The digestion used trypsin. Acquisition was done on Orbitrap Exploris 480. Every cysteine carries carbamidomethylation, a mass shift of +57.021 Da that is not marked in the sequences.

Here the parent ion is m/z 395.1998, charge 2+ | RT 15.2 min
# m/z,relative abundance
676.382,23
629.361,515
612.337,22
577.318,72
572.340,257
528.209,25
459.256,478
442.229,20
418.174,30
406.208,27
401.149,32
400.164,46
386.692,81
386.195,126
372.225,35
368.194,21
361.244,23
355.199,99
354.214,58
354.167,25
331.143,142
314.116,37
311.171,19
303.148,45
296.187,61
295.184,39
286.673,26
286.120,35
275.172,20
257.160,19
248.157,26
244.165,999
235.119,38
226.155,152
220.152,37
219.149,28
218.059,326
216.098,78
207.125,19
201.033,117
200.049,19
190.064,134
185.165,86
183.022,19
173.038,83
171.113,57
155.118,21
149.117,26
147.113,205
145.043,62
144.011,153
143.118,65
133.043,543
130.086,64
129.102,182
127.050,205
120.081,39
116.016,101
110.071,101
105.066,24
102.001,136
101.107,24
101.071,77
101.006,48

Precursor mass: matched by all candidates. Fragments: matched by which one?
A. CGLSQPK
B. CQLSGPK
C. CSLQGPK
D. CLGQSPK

Option A: CGLSQPK. The counts of b and y ions that match are 10 for A, 3 for B, 3 for C and 5 for D.

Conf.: almost certain
What each peak is:
147.113 y1
244.165 y2
372.225 y3
459.256 y4
572.340 y5
286.673 y5++
629.361 y6
218.059 b2
331.143 b3
418.174 b4
129.102 y1-H2O
130.086 y1-NH3
226.155 y2-H2O
354.214 y3-H2O
355.199 y3-NH3
442.229 y4-NH3
612.337 y6-NH3
200.049 b2-H2O
400.164 b4-H2O
133.043 a1
190.064 a2
303.148 a3
386.195 precursor-H2O++
143.118 internal-GL-CO
171.113 internal-GL
216.098 internal-SQ
101.071 imm(Q)
101.107 imm(K)